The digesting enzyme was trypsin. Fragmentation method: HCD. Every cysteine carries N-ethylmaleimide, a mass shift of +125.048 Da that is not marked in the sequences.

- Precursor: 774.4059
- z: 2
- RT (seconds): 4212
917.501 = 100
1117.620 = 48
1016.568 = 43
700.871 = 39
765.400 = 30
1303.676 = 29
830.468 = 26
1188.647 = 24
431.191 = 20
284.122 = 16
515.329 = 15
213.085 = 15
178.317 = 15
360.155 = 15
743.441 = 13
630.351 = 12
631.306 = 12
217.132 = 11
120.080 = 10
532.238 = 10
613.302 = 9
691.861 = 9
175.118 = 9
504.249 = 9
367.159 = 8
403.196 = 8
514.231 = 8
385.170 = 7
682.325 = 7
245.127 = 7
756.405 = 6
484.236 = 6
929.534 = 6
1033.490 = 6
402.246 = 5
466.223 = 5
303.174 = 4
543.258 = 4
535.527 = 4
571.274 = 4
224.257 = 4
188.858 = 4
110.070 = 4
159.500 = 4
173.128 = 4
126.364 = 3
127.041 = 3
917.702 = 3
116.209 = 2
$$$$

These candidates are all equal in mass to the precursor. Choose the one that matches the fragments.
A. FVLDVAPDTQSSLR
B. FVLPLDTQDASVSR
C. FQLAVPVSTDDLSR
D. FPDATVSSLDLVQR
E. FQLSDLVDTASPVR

Final answer: D, FPDATVSSLDLVQR. Matching the b and y ions to the spectrum gives 2 for A, 2 for B, 2 for C, 19 for D and 3 for E.

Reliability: very high
Fragment ions:
175.118  y1 +R
303.174  y2 +Q
402.246  y3 +V
515.329  y4 +L
630.351  y5 +D
743.441  y6 +L
830.468  y7 +S
917.501  y8 +S
1016.568  y9 +V
1117.620  y10 +T
1188.647  y11 +A
1303.676  y12 +D
700.871  y13^2+ +P
245.127  b2 +FP
360.155  b3 +D
431.191  b4 +A
532.238  b5 +T
631.306  b6 +V
1033.490  b10
691.861  y13-H2O^2+
514.231  b5-H2O
613.302  b6-H2O
217.132  a2
403.196  a4
765.400  parent-H2O^2+
213.085  internal PD
284.122  internal PDA
385.170  internal PDAT
484.236  internal PDATV
120.080  F immonium